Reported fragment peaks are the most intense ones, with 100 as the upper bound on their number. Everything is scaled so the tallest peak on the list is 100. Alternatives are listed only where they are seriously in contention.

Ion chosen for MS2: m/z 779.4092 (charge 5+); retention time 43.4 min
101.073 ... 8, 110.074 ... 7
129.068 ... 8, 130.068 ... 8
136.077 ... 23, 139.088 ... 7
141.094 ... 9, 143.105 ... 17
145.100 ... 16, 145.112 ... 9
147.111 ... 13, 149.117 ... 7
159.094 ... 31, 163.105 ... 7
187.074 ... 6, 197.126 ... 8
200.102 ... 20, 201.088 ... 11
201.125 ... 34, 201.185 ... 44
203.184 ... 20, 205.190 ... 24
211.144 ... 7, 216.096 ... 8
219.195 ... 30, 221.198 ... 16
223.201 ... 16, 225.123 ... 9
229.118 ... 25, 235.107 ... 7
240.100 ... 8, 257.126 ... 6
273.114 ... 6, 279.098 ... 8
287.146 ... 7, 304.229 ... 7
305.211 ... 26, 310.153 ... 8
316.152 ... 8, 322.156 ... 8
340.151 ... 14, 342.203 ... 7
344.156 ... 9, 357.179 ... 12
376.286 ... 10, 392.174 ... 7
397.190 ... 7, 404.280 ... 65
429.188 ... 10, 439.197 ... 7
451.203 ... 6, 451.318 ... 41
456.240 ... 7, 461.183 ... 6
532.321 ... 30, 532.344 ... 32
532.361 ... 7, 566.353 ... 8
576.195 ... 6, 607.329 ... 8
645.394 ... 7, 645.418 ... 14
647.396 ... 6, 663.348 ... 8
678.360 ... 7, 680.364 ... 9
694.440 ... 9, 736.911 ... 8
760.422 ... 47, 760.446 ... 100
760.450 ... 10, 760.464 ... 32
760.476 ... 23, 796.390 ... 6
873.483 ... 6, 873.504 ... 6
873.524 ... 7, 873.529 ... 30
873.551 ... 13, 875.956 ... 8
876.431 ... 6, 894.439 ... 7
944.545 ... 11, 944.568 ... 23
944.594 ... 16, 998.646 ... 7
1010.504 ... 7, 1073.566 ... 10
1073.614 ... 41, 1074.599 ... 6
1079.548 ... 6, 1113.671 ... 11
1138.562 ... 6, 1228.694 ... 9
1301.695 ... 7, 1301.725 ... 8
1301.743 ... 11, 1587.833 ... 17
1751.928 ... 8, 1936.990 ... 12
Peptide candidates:
1. [iTRAQ8plex]-VQLDLAEIDLSQGAAQWYDLMDDK[iTRAQ8plex]DK[iTRAQ8plex] (99%)
Mods: an iTRAQ 8-plex tag on the N-terminus, an iTRAQ 8-plex tag on K24 and an iTRAQ 8-plex tag on K26
Formula: C151[13C]21H274N41[15N]3O55S
Error: -6.1 ppm
Explained intensity: 35%
Source protein: Extended synaptotagmin 1 (ESYT1, A0ABI7ZNX9)
Location: 1026-1051
Measured neutral mass: 3892.010 Da
Peak labels: 404.280 b1; 451.318 y1; 1073.614 b7; 532.344 b2; 159.094 immonium W; 873.529 b5; 305.211 tag ion; 944.568 b6; 136.077 immonium Y; 200.102 internal-GAA; 1587.833 y8; 645.418 b3; 1936.990 y10; 357.179 internal-QLD; 1113.671 y4; 376.286 a1; 760.450 b4; 344.156 internal-SQGA; 680.364 y6^2+; 1228.694 y5; 316.152 internal-DLS; 875.956 y9^2+; 736.911 y7^2+; 566.353 y2; 1301.725 b9; 998.646 y3; 342.203 internal-LDL; 257.126 internal-QGA

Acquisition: Origin (species): Felis catus. The enzyme used for digestion was trypsin. Data acquired on TripleTOF 5600.